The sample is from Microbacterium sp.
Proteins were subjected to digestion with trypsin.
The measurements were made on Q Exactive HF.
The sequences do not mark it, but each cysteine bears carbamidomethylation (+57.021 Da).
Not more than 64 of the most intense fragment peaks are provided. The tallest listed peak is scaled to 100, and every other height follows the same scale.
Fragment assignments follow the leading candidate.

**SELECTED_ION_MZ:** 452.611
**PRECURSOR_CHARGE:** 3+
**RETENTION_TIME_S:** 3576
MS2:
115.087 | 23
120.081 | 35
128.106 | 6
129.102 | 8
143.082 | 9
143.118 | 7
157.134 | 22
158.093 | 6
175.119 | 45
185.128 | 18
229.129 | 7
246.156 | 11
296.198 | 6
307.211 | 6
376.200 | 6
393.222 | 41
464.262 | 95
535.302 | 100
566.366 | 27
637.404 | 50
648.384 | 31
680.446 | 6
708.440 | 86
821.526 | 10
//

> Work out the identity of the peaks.
535.30 → y5+
464.26 → y4+
708.44 → b8+
637.40 → b7+
175.12 → y1+
393.22 → y3+
120.08 → F immonium
648.38 → y6+
566.37 → b6+
115.09 → AA-CO internal
157.13 → AL-CO internal
185.13 → AL internal
246.16 → y2+
821.53 → b9+
143.08 → AA internal
229.13 → y2-NH3+
158.09 → y1-NH3+
296.20 → PVV internal
307.21 → b3-H2O+
376.20 → y3-NH3+
680.45 → a8+

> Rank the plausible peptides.
KPVVAAAALAAFAR (near certain, 99%)

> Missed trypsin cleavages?
None.

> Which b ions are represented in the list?
b6, b7, b8 and b9.